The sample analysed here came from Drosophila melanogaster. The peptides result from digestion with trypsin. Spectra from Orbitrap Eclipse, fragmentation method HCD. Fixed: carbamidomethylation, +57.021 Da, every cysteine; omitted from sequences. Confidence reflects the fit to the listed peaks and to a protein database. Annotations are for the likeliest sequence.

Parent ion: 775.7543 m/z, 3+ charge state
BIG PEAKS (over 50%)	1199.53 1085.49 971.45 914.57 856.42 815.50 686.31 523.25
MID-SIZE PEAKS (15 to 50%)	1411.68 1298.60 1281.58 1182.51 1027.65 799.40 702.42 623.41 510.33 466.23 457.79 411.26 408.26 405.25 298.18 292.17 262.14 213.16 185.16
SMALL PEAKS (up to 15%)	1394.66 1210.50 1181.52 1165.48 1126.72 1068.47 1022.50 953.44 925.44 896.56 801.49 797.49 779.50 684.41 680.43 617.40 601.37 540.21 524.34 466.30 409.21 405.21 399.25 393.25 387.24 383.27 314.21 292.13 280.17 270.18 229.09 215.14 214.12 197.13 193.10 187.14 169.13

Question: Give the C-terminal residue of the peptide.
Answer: It is lysine (K).

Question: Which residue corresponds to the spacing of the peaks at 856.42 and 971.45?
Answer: The gap is 115.03, which matches asparagine (N) with deamidation, residue mass 115.03.

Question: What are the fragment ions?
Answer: 686.31 y6, 914.57 b8, 856.42 y8, 1199.53 y11, 815.50 b7, 523.25 y5, 971.45 y9, 1085.49 y10, 1027.65 b9, 1298.60 y12, 702.42 b6, 1182.51 y11-NH3, 510.33 internal PVTIV, 292.17 b2, 405.25 b3, 1281.58 y12-NH3, 623.41 internal PVTIVI, 411.26 internal LPVT, 185.16 internal IV-CO, 457.79 b8^2+, 799.40 y7, 466.23 y4, 408.26 b7^2+, 213.16 internal IV, 1411.68 y13, 298.18 internal PVT, 262.14 y2, 1068.47 y10-NH3, 684.41 b6-H2O, 399.25 b7-H2O^2+, 1394.66 y13-NH3, 896.56 b8-H2O, 1126.72 b10, 797.49 b7-H2O, 280.17 internal PVT-H2O, 601.37 b5, 215.14 internal TI, 214.12 internal VN, 314.21 internal VTI, 409.21 y3, 1181.52 y11-H2O, 169.13 internal PV-CO, 187.14 internal TI-CO, 387.24 b3-H2O, 197.13 internal PV, 229.09 internal NN, 953.44 y9-H2O

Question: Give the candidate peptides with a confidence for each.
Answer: YKLPVTIVIVNNN[+0.9840]GIYGGFDK - 0.99

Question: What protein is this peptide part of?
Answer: 2-hydroxyacyl-CoA lyase (Hacl, Q7K3B7), residues 461 to 481.